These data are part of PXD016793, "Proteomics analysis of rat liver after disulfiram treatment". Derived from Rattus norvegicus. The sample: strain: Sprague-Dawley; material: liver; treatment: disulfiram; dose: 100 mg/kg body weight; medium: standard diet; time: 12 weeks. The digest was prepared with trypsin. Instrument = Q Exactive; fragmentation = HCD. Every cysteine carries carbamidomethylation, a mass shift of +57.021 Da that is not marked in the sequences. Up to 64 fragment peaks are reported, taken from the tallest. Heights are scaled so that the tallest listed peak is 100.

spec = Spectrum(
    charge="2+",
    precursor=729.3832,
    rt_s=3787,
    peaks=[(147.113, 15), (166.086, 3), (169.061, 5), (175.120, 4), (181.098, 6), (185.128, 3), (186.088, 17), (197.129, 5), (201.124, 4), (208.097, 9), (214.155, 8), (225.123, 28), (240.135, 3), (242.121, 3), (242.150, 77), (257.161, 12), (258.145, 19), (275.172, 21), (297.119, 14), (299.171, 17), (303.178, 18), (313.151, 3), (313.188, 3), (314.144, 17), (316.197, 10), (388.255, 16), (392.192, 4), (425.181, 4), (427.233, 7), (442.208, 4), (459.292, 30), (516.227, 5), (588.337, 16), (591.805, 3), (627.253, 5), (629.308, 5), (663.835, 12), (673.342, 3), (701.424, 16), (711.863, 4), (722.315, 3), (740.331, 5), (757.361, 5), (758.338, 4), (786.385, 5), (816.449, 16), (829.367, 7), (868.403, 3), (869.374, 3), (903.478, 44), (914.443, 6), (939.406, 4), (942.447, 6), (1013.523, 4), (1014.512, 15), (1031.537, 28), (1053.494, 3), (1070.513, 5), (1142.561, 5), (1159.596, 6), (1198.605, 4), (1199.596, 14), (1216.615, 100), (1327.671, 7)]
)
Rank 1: IQGQQSDLEALQK
Estimated confidence: high
Elemental formula: C61H104N18O23; Calculated monoisotopic mass: 1456.7522 Da; Error: -0.2 ppm; Matched intensity: 77%; Backbone bonds with an ion: 11 of 12; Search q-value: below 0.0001; From protein: C-type lectin domain family 4 member F (Clec4f, P10716); Location: 381-393; Precursor neutral mass: 1456.752 Da; Order not fixed by the main ion series: I1-Q2
Explained peaks: 147.113 = y1+, 185.128 = internal AL, 186.088 = internal QG, 214.155 = a2+, 225.123 = b2-NH3+, 242.150 = b2+, 257.161 = y2-H2O+, 258.145 = y2-NH3+, 275.172 = y2+, 299.171 = b3+, 313.188 = internal ALQ, 314.144 = internal QGQ, 388.255 = y3+, 427.233 = b4+, 442.208 = internal QGQQ, 459.292 = y4+, 588.337 = y5+, 663.835 = y12-H2O++, 701.424 = y6+, 816.449 = y7+, 903.478 = y8+, 1013.523 = y9-H2O+, 1014.512 = y9-NH3+, 1031.537 = y9+, 1053.494 = b10-NH3+, 1070.513 = b10+, 1142.561 = y10-NH3+, 1159.596 = y10+, 1198.605 = y11-H2O+, 1199.596 = y11-NH3+, 1216.615 = y11+